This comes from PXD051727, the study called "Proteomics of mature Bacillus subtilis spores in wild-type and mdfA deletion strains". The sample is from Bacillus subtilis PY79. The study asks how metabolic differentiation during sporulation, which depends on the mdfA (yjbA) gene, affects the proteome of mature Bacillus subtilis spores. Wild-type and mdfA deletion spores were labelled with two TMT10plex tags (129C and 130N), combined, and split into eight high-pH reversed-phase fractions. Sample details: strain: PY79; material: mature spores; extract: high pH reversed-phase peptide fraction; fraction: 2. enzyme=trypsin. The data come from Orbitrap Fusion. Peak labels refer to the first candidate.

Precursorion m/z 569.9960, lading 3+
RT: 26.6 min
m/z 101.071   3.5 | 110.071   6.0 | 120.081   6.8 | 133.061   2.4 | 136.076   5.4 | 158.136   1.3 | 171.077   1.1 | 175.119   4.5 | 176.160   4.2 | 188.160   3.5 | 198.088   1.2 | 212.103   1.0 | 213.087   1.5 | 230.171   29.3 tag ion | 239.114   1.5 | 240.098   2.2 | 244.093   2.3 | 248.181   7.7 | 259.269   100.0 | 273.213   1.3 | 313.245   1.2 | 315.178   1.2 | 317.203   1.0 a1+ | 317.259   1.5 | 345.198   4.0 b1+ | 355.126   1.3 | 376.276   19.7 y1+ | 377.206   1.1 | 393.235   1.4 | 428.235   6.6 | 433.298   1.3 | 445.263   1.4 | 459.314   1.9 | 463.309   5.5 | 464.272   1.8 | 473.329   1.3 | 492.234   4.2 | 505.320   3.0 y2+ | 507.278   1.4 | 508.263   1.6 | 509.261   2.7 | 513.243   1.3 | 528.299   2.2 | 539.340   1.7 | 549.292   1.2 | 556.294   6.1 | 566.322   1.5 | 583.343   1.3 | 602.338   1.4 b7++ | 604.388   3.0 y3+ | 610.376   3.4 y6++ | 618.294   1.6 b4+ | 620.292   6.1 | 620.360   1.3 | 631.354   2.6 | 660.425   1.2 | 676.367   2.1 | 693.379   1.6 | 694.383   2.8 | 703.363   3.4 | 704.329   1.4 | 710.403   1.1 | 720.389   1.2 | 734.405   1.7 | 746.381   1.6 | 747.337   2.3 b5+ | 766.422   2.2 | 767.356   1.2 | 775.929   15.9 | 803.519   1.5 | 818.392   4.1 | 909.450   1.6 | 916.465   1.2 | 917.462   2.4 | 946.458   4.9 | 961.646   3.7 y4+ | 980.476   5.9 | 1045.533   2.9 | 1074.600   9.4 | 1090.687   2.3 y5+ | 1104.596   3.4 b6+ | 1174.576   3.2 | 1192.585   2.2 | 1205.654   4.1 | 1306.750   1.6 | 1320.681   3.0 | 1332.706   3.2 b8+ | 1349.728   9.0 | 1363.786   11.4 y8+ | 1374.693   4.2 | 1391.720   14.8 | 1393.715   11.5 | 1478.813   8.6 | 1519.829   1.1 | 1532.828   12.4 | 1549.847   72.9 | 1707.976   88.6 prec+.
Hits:
  [+229.1629]-DGSEEK[+229.1629]VEK[+229.1629], probability 90%
Calculated monoisotopic mass: 1706.9659 Da
Error: +0.1 ppm
Intensity explained: 29%
Backbone bonds with an ion: 7 of 8
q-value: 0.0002
Source protein: Sporulation protein YpeB (ypeB, P38490)
Position in protein: 431-439
Organism: Bacillus subtilis